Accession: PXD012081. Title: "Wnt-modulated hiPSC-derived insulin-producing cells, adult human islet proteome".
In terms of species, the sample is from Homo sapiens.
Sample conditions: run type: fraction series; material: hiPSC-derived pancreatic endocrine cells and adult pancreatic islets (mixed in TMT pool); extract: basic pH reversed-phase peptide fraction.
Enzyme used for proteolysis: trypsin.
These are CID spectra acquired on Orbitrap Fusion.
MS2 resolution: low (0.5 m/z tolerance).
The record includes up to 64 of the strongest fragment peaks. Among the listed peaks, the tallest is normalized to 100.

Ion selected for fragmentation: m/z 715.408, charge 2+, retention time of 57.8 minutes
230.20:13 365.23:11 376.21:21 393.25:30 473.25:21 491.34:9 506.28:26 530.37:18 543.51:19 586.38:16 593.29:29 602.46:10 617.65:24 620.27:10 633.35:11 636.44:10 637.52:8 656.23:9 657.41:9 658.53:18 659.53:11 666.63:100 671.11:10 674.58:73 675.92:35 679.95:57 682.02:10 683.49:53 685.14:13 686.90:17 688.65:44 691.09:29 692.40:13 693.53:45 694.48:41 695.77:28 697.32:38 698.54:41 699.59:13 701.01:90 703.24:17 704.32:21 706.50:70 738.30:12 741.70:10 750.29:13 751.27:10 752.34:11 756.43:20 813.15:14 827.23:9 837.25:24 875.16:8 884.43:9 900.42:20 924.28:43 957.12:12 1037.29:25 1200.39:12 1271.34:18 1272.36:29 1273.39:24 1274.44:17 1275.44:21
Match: (tmt)-YLSYGSGPK(tmt)
Estimated probability: 0.99
Modified residues: a TMT 6/10/11-plex tag on the N-terminus and a TMT 6/10/11-plex tag on K9
Source protein: Ubiquitin carboxyl-terminal hydrolase 25 (USP25, Q9UHP3)
Protein's organism: Homo sapiens
Residues the ladder does not order: G5-S6
Annotation:
- 365.23: a1
- 376.21: y1
- 393.25: b1
- 473.25: y2
- 506.28: b2
- 530.37: y3
- 593.29: b3
- 657.41: y5-NH3
- 674.58: y5
- 706.50: p-H2O^2
- 738.30: b4-H2O
- 756.43: b4
- 837.25: y6
- 900.42: b6
- 924.28: y7